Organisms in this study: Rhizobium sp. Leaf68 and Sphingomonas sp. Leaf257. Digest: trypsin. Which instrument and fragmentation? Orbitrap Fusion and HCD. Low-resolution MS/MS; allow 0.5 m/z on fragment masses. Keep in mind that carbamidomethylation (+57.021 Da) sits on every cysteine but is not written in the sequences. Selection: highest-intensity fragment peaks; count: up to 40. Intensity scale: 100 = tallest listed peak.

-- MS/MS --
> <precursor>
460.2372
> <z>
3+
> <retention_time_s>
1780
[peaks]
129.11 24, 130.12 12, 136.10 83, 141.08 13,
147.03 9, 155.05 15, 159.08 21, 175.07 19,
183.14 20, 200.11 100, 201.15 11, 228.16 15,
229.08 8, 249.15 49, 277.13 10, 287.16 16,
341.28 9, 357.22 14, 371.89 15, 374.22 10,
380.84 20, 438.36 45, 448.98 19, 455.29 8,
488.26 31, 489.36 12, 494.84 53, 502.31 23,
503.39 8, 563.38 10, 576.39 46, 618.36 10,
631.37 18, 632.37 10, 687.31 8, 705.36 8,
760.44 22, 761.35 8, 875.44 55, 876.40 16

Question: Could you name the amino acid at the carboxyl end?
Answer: Lysine, i.e. K.

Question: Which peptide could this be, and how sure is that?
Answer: NIYLDEEQRAK (almost certain)

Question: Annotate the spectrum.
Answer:
y1	147.03
y3	374.22
y4	502.31
y5	631.37
y6	760.44
y6 2+	380.84
y7	875.44
y7 2+	438.36
y8 2+	494.84
y9 2+	576.39
b2	228.16
y1-H2O	129.11
y3-NH3	357.22
y6-H2O 2+	371.89
a2 or y2-H2O	200.11
Y immonium	136.10
y5 M+1	632.37
y6 M+1	761.35
y7 M+1	876.40

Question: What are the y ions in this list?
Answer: y1, y3, y4, y5, y6, y7, y8 and y9.

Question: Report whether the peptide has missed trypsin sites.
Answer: It contains 1, located after R9.

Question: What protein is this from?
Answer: Pantothenate synthetase (panC, A0A147I9B1, Sphingomonas sanguinis), residues 188 to 198.

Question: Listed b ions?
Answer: b2.